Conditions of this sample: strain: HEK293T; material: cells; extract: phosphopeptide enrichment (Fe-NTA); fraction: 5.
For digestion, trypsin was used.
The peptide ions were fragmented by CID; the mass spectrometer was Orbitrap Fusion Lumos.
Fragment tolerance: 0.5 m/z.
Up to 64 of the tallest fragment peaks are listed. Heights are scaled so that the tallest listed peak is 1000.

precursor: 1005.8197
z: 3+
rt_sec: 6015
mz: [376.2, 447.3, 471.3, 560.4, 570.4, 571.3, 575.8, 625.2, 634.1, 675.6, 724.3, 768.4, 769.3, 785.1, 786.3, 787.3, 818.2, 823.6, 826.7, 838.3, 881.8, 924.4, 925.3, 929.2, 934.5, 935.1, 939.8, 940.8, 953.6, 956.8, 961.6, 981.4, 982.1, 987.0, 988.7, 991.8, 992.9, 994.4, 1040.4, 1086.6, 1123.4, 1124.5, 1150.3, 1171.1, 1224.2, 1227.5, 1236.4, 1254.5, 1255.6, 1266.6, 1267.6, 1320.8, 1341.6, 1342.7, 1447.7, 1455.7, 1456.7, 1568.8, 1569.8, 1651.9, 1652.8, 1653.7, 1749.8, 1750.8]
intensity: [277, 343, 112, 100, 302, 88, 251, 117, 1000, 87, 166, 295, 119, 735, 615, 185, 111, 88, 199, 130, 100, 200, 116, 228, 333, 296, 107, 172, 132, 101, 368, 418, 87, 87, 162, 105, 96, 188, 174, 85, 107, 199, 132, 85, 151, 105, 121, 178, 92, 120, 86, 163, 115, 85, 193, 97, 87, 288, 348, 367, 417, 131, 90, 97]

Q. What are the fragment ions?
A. 376.2 y1+ +K[+229.1629], 447.3 y2+ +A, 560.4 y3+ +L, 953.6 y6+ +S[+79.9663]PE, 1040.4 y7+ +S, 1266.6 y9+ +PE, 634.1 y9++, 1447.7 y10+ +T[+79.9663], 724.3 y10++, 838.3 y12++ +NL, 881.8 y13++ +S, 1124.5 y17++, 471.3 b2+ +[+229.1629]-LQ, 570.4 b3+ +V, 768.4 b5+ +PT, 994.4 b7+ +PE, 1123.4 b8+ +E, 1254.5 b9+ +M, 1341.6 b10+ +S, 1455.7 b11+ +N, 1568.8 b12+ +L, 785.1 b12++, 1749.8 b13+ +T[+79.9663], 924.4 b14++ +P, 988.7 b15++ +E, 1320.8 b21++, 675.6 y10-H3PO4++, 1651.9 b13-H3PO4+, 826.7 b13-H3PO4++, 939.8 b15-H3PO4++, 571.3 b3+ isotope, 769.3 b5+ isotope, 1255.6 b9+ isotope, 1267.6 y9+ isotope, 1342.7 b10+ isotope, 1456.7 b11+ isotope, 1569.8 b12+ isotope, 1652.8 b13-H3PO4+ isotope, 1750.8 b13+ isotope

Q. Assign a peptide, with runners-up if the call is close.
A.
- [+229.1629]-LQVPTPEEMSNLT[+79.9663]PESS[+79.9663]PELAK[+229.1629], highly likely

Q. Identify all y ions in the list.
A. y1, y2, y3, y6, y7, y9, y10, y12, y13 and y17.